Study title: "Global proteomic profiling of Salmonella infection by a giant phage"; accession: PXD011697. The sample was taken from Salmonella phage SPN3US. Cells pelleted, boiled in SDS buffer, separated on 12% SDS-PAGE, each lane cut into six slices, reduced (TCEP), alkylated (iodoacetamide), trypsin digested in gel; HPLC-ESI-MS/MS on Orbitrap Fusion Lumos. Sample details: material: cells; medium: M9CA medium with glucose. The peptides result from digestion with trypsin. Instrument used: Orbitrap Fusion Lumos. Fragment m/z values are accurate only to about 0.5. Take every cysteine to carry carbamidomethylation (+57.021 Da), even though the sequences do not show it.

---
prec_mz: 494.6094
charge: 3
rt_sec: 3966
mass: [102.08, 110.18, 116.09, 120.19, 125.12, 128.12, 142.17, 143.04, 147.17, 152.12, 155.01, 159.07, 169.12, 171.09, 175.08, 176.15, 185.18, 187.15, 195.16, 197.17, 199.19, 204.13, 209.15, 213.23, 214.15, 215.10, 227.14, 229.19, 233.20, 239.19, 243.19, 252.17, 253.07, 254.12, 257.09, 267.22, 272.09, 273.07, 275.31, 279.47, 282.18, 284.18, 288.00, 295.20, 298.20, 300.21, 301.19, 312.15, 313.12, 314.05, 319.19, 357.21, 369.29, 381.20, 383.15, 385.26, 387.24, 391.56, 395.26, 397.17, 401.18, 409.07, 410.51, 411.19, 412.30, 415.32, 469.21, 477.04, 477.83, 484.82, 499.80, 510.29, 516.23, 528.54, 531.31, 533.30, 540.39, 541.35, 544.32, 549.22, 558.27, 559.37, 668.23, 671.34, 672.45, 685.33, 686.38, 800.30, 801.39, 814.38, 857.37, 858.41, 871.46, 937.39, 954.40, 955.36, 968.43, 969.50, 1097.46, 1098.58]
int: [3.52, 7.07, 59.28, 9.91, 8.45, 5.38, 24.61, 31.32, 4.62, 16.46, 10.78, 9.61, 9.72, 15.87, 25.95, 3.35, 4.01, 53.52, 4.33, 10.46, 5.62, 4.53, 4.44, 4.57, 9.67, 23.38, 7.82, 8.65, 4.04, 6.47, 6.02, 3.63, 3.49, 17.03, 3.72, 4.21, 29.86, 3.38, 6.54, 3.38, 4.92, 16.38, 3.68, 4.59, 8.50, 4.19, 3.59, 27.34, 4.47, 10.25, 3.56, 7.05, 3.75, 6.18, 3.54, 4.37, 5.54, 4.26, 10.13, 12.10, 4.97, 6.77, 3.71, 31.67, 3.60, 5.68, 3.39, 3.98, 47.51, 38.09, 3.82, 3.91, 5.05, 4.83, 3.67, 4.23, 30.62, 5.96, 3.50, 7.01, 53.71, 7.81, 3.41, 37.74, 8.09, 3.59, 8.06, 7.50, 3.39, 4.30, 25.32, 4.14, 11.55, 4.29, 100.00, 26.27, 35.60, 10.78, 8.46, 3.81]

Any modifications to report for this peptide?
Yes. To report: methylation on E5.

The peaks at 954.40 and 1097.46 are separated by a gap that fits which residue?
The gap equals 143.06 and corresponds to glutamate (E) with methylation, which has a residue mass of 143.06.

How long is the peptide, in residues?
13 residues.

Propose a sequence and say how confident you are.
LTGLE(me)PGELFVHR
Posterior probability: 85%

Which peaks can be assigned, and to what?
175.08 (y1) | 312.15 (y2) | 411.19 (y3) | 558.27 (y4) | 671.34 (y5) | 800.30 (y6) | 857.37 (y7) | 954.40 (y8) | 477.83 (y8^2) | 1097.46 (y9) | 549.22 (y9^2) | 215.10 (b2) | 272.09 (b3) | 385.26 (b4) | 254.12 (b3-H2O) | 510.29 (b5-H2O) | 397.17 (b8-H2O^2) | 187.15 (a2) | 540.39 (y9-H2O^2 or y4-H2O) | 412.30 (y3 M+1) | 559.37 (y4 M+1) | 672.45 (y5 M+1) | 801.39 (y6 M+1) | 858.41 (y7 M+1) | 955.36 (y8 M+1) | 1098.58 (y9 M+1)

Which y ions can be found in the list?
y1, y2, y3, y4, y5, y6, y7, y8 and y9.